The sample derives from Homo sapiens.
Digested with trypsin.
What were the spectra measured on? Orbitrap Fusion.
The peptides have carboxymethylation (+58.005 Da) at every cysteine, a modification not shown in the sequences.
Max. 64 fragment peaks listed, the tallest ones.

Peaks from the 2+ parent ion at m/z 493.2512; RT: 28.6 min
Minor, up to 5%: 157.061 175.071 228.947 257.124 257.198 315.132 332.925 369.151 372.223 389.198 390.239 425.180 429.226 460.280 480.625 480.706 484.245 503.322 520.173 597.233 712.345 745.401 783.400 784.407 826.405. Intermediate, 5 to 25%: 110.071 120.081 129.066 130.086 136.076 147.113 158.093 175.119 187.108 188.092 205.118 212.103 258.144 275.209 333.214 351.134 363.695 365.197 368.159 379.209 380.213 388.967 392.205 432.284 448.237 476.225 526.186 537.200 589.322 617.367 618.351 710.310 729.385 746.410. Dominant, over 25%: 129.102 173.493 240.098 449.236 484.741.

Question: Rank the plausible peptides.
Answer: [Gln->pyro-Glu]-QQENIDKK
Est. probability: 0.99

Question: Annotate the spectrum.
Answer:
  129.102 y1-18
  130.086 y1-17
  147.113 y1
  212.103 a2
  240.098 b2
  257.198 y2-18
  275.209 y2
  351.134 b3-18
  365.197 y6-17^2
  372.223 y3-18
  390.239 y3
  429.226 y7-17^2
  484.245 parent-18^2
  484.741 parent-17^2
  503.322 y4
  617.367 y5
  729.385 y6-17
  746.410 y6